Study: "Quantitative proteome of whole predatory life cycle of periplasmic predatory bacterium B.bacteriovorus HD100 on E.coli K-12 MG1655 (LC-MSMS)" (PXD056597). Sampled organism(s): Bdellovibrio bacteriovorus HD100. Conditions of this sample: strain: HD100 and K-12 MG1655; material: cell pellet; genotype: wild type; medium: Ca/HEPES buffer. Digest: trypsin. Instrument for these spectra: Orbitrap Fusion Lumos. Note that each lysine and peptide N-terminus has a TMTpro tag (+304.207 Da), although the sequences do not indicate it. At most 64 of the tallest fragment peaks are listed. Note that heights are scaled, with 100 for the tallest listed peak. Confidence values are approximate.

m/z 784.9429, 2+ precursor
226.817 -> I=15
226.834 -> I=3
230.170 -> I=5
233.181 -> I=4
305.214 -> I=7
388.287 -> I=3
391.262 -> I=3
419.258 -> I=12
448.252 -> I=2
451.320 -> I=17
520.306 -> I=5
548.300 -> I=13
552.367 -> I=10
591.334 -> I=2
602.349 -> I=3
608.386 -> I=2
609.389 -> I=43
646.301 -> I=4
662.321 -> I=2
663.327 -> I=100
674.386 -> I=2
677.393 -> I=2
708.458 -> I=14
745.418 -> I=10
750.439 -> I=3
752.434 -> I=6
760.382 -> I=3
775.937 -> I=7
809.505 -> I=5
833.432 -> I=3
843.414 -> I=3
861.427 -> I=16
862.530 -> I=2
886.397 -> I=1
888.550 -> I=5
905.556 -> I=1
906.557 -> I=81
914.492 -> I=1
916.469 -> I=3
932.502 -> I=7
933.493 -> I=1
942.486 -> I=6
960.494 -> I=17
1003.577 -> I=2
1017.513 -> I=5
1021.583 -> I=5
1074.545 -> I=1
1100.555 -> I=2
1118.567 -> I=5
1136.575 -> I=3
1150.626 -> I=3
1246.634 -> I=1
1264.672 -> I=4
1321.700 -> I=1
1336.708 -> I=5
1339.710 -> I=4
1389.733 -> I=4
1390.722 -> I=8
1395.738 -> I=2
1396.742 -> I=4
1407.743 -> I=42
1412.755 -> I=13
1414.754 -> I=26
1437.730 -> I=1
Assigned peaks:
m/z 451.320: y1
m/z 552.367: y2
m/z 609.389: y3
m/z 708.458: y4
m/z 809.505: y5
m/z 906.557: y6
m/z 1021.583: y7
m/z 1150.626: y8
m/z 419.258: b1
m/z 548.300: b2
m/z 663.327: b3
m/z 760.382: b4
m/z 861.427: b5
m/z 960.494: b6
m/z 1017.513: b7
m/z 1118.567: b8
m/z 888.550: y6-H2O
m/z 1003.577: y7-H2O
m/z 646.301: b3-NH3
m/z 843.414: b5-H2O
m/z 942.486: b6-H2O
m/z 1100.555: b8-H2O
m/z 391.262: a1
m/z 520.306: a2
m/z 833.432: a5
m/z 932.502: a6
m/z 775.937: precursor-H2O^2
m/z 305.214: intact tag
Putative peptide: NEDPTVGTK (confidence 99%)
Calculated monoisotopic mass: 1567.8703 Da
Precursor mass error: +0.6 ppm
Intensity explained: 68%
Measured neutral mass: 1567.871 Da